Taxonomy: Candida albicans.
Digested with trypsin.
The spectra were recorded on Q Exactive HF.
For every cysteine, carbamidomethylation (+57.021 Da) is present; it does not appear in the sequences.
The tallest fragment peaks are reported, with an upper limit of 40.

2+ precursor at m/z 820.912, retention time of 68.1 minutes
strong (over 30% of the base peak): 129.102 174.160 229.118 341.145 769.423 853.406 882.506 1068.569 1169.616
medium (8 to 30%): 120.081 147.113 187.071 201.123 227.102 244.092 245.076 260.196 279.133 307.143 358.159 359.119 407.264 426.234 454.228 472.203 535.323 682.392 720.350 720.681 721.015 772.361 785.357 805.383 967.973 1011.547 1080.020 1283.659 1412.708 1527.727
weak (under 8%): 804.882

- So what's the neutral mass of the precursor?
  The calculation (m/z − 1.00728) × 2 returns 1639.809 Da.

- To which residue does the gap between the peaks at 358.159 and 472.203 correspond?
  The step is 114.044; asparagine (N) has residue mass 114.043 and matches it.

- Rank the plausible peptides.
  LDENTGELSFQFIK - firm, 99%

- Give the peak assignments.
  120.081 imm(F) | 129.102 y1-H2O | 147.113 y1 | 187.071 int GE | 201.123 a2 | 229.118 b2 | 244.092 int EN | 245.076 int DE | 260.196 y2 | 358.159 b3 | 359.119 int DEN | 407.264 y3 | 472.203 b4 | 535.323 y4 | 682.392 y5 | 769.423 y6 | 882.506 y7 | 1011.547 y8 | 1068.569 y9 | 1169.616 y10 | 1283.659 y11 | 1412.708 y12 | 1527.727 y13

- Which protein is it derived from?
  Proteasome subunit beta (PRE4, A0A1D8PNC8), residues 242 to 255.

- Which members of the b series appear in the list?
  b2, b3 and b4.

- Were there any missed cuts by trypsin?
  None present.